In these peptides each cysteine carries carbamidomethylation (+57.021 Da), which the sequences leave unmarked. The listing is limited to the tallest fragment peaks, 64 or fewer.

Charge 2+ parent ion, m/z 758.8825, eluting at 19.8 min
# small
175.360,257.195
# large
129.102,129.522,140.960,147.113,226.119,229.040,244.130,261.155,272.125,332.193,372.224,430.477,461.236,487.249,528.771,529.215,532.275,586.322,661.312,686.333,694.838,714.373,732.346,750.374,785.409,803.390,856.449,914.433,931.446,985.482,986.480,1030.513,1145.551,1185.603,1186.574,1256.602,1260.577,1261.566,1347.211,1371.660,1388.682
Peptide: KKDDVQAAEAEANK (prob. 0.99)
Elemental formula: C62H105N19O25; Explained intensity: 78%; Backbone bonds with an ion: 13 of 13; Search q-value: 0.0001; Organism: Homo sapiens
Interpreted peaks:
mz,ion
129.102,y1-H2O
147.113,y1
244.130,y2-NH3
257.195,b2
261.155,y2
272.125,internal AAE
332.193,y3
372.224,b3
461.236,y4
487.249,b4
528.771,b10++
532.275,y5
586.322,b5
661.312,y6
686.333,y13-NH3++
694.838,y13++
714.373,b6
732.346,y7
750.374,p-NH3++
785.409,b7
803.390,y8
856.449,b8
914.433,y9-NH3
931.446,y9
985.482,b9
1030.513,y10
1145.551,y11
1256.602,b12
1260.577,y12
1371.660,y13-NH3
1388.682,y13

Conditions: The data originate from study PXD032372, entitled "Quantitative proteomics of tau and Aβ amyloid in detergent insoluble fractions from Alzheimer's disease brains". The sample material stems from Homo sapiens. Experimental condition: material: frontal cortex; clinical group: Alzheimer's disease. Protease for the digest: Lys-N. Data were collected with HCD fragmentation on Orbitrap Eclipse.